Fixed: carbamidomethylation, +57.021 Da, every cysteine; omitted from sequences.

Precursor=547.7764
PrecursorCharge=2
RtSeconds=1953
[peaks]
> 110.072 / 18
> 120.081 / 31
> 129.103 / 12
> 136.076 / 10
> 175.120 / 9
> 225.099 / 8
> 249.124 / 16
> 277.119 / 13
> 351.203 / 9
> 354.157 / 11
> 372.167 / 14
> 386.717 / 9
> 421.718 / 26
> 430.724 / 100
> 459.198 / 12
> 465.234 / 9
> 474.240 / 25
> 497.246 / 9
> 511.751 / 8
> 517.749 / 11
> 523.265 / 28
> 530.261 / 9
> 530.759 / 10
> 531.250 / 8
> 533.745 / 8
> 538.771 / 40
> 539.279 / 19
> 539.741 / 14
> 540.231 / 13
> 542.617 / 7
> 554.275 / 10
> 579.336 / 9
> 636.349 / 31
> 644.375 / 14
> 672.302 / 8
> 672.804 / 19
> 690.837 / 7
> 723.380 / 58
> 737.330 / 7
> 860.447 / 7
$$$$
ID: FSHSLSFGGR - very strong
Formula: C49H71N15O14
Theoretical neutral mass: 1093.5305 Da
Bond coverage: 6 of 9
Source protein: Transcription factor EB (TFEB, P19484)
Position in protein: 396-405
Neutral mass: 1093.538 Da
Order not fixed by the main ion series: S6-G9
Explained peaks: H immonium = 110.072, F immonium = 120.081, y1 = 175.120, int SH = 225.099, b3-H2O = 354.157, b3 = 372.167, y8-H2O++ = 421.718, y8++ = 430.724, b4 = 459.198, y9-H2O++ = 465.234, y9++ = 474.240, y5 = 523.265, parent-H2O++ = 538.771, b5-H2O = 554.275, y6 = 636.349, y7 = 723.380, y8 = 860.447

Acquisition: Sample source (organism): Homo sapiens. Fragmentation technique: HCD.